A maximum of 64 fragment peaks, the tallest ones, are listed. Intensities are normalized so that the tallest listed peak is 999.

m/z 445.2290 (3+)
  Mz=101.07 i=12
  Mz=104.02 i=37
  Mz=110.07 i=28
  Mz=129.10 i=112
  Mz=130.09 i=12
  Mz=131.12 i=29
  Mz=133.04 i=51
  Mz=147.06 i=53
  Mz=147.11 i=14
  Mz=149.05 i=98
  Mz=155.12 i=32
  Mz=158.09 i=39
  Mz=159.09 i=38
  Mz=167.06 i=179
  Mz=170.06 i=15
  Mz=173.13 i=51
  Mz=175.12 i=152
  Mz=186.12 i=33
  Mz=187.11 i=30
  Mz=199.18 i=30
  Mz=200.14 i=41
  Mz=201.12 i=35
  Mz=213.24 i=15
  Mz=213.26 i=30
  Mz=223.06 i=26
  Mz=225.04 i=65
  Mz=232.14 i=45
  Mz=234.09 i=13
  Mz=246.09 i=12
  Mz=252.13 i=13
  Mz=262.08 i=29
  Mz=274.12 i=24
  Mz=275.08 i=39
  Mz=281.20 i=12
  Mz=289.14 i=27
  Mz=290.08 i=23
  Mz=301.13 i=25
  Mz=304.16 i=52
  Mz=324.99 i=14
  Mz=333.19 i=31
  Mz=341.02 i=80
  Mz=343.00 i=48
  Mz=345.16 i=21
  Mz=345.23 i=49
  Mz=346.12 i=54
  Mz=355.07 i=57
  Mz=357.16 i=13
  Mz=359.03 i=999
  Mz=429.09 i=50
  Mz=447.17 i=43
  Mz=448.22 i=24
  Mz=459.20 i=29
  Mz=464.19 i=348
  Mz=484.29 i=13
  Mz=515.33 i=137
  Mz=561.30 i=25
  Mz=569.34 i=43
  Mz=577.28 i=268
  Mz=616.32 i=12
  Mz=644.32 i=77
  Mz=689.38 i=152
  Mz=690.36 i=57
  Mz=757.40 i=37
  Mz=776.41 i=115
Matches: {"GKLC[+57.0215]GGALLC[+57.0215]ER": 0.99}
PTMs: carbamidomethylation on C4 and carbamidomethylation on C10
Chemical formula: C54H96N18O17S2
Precursor mass error: +0.7 ppm
Intensity explained: 30%
Protein: Peptidase S1 domain-containing protein (DPMN_149688, A0A9D4FGA7)
Protein positions: 197-208
Taxon: Dreissena polymorpha
Interpreted peaks: 133.04 -> imm C(cam), 158.09 -> y1-NH3+, 175.12 -> y1+, 186.12 -> b2+, 275.08 -> C[+57.0215]GG internal, 281.20 -> b3-H2O+, 289.14 -> y4++, 304.16 -> y2+, 346.12 -> C[+57.0215]GGA internal, 447.17 -> y3-NH3+, 464.19 -> y3+, 577.28 -> y4+, 616.32 -> a7+, 644.32 -> b7+, 690.36 -> y5+, 757.40 -> b8+

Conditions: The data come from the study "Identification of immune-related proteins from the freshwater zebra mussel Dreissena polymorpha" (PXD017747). Sample from Dreissena polymorpha. The peptides result from digestion with trypsin. The instrument was Q Exactive HF.